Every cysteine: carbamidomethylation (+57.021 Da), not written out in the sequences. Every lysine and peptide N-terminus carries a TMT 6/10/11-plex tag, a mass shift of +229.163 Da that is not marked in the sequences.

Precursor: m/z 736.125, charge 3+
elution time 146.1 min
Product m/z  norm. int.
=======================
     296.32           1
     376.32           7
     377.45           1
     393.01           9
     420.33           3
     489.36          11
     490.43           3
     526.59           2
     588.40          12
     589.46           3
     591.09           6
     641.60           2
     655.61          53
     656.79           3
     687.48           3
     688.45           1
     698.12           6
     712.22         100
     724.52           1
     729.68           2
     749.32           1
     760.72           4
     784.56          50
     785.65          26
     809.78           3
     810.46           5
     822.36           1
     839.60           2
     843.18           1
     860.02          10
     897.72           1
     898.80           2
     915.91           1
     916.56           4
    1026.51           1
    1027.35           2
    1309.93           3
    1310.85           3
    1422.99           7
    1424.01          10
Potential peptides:
1. LRPQDVLEEIPVVLK	0.99
Modifications: only the fixed ones
Theoretical neutral mass: 2205.3502 Da
Bonds covered: 9 of 14
From protein: Eukaryotic translation initiation factor 3 subunit H (PAPYR_3760, A0ABQ8ULH4)
Residues: 183-197
Species: Paratrimastix pyriformis
Observed mass: 2205.353 Da
Order not fixed by the main ion series: L1-Q4, V6-E8
Explained peaks: 376.32: y1 +K; 489.36: y2 +L; 588.40: y3 +V; 687.48: y4 +V; 784.56: y5 +P; 393.01: y5^2; 724.52: b4; 420.33: b5^2 +D; 591.09: b8^2 +VLE; 1309.93: b9 +E; 655.61: b9^2; 1422.99: b10 +I; 712.22: b10^2; 760.72: b11^2 +P; 810.46: b12^2 +V; 377.45: y1 M+1; 490.43: y2 M+1; 589.46: y3 M+1; 688.45: y4 M+1; 785.65: y5 M+1; 1310.85: b9 M+1

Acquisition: Biological source: Paratrimastix pyriformis. The sample: material: cells; tmt channels: differential centrifugation subcellular fractions (LOPIT). Digestion enzyme: trypsin. The spectra come from Orbitrap Fusion, and fragmentation was by CID. Expect fragment mass errors of up to 0.5 m/z.